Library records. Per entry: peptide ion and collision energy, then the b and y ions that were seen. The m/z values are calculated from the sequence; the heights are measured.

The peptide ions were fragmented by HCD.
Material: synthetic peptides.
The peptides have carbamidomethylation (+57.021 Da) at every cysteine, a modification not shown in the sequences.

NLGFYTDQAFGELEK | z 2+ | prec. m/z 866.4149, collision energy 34
147.1128|35 "y1"
228.1343|89 "b2"
276.1554|9 "y2"
285.1557|36 "b3"
575.3035|20 "y5"
722.3719|20 "y6"
793.4091|11 "y7"
921.4677|100 "y8"
1036.4945|17 "y9"
1137.5422|31 "y10"
1300.6056|20 "y11"
1447.6740|15 "y12"
1504.6954|9 "y13"

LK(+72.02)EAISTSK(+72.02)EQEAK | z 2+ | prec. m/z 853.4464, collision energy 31
147.1128|13 "y1"
218.1499|11 "y2"
314.2074|85 "b2"
347.1925|5 "y3"
408.2291|1 "b7^2"
443.2500|65 "b3"
475.2511|17 "y4"
514.2871|71 "b4"
540.2644|3 "y9^2"
604.2937|12 "y5"
627.3712|7 "b5"
680.3538|4 "b11^2"
804.4098|4 "y6"
815.4509|1 "b7"
891.4418|19 "y7"
992.4895|30 "y8"
1079.5215|100 "y9"
1192.6056|28 "y10"
1263.6427|30 "y11"
1359.7002|1 "b11"
1392.6853|60 "y12"
1559.7799|1 "b13"
1592.8014|2 "y13"

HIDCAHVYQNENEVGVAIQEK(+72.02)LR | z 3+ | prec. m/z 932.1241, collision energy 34
175.1190|100 "y1"
251.1503|27 "b2"
288.2030|23 "y2"
745.4203|23 "y5"
929.5414|46 "y7"
1085.6313|75 "y9"
1184.6997|25 "y10"

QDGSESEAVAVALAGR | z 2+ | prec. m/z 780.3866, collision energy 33
175.1190|12 "y1"
232.1404|14 "y2"
244.0928|16 "b2"
301.1143|8 "b3"
303.1775|22 "y3"
388.1463|5 "b4"
416.2616|17 "y4"
487.2987|53 "y5"
517.1889|5 "b5"
586.3671|36 "y6"
630.3331|2 "y13^2"
657.4042|100 "y7"
733.2635|4 "b7"
756.4727|58 "y8"
804.3006|3 "b8"
827.5098|81 "y9"
956.5524|48 "y10"
1043.5844|97 "y11"
1172.6270|32 "y12"
1259.6591|15 "y13"
1316.6804|48 "y14"
1431.7074|16 "y15"

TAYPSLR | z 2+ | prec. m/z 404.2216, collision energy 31
173.0921|100 "b2"
175.1190|61 "y1"
236.6475|10 "y4^2"
288.2030|26 "y2"
318.1792|11 "y5^2"
336.1554|3 "b3"
375.2350|9 "y3"
472.2878|81 "y4"
633.3243|1 "b6"
635.3511|41 "y5"
706.3882|5 "y6"

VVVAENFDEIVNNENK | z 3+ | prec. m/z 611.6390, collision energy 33
147.1128|10 "y1"
199.1441|83 "b2"
261.1557|27 "y2"
298.2125|29 "b3"
359.1799|2 "y6^2"
369.2496|14 "b4"
390.1983|11 "y3"
498.2922|12 "b5"
504.2412|21 "y4"
612.3351|15 "b6"
618.2842|78 "y5"
717.3526|100 "y6"
759.4036|8 "b7"
830.4366|30 "y7"
874.4305|7 "b8"
959.4792|19 "y8"
1003.4731|10 "b9"
1074.5062|17 "y9"
1221.5746|9 "y10"
1335.6176|3 "y11"

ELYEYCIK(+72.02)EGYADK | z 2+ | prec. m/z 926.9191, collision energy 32
147.1128|37 "y1"
243.1339|94 "b2"
262.1397|53 "y2"
333.1768|63 "y3"
406.1973|38 "b3"
496.2402|37 "y4"
498.2558|12 "y8^2"
535.2399|20 "b4"
553.2617|100 "y5"
650.7919|6 "b9^2"
682.3043|91 "y6"
698.3032|4 "b5"
805.8558|6 "y12^2"
882.4203|83 "y7"
995.5044|41 "y8"
1318.5984|4 "y10"

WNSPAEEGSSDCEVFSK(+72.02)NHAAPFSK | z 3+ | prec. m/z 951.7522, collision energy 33
147.1128|5 "y1"
234.1448|24 "y2"
301.1295|41 "b2"
381.2133|5 "y3"
388.1616|19 "b3"
478.2660|100 "y4"
549.3031|25 "y5"
579.7988|5 "y10^2"
620.3402|18 "y6"
653.3329|9 "y11^2"
685.2940|2 "b6"
702.8671|4 "y12^2"
757.3992|13 "y7"
871.4421|19 "y8"
1020.4600|7 "y18^2"
1071.5582|8 "y9"
1158.5902|30 "y10"
1305.6586|42 "y11"
1404.7271|10 "y12"
1533.7697|4 "y13"
2039.9127|3 "y18"

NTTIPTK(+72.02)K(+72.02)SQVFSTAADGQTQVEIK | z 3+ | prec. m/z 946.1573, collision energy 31
147.1128|93 "y1"
216.0979|25 "b2"
260.1969|53 "y2"
389.2395|39 "y3"
423.2400|11 "y7^2"
430.2296|4 "b4"
488.3079|61 "y4"
544.7828|5 "y10^2"
558.3008|22 "b9^2"
616.3665|18 "y5"
622.3301|9 "b10^2"
628.3301|9 "b6"
674.3412|8 "y13^2"
717.4141|36 "y6"
828.4462|32 "b7"
845.4727|1 "y7"
902.4942|76 "y8"
967.9889|5 "b17^2"
996.4996|11 "b18^2"
1005.0129|14 "y18^2"
1017.5211|65 "y9"
1028.5623|13 "b8"
1088.5582|100 "y10"
1159.5953|56 "y11"
1204.1212|1 "y21^2"
1260.6431|9 "y12"
1260.6632|9 "y22^2"
1345.6796|1 "b24^2"
1347.6750|28 "y13"
1489.7897|3 "b12"
1494.7434|12 "y14"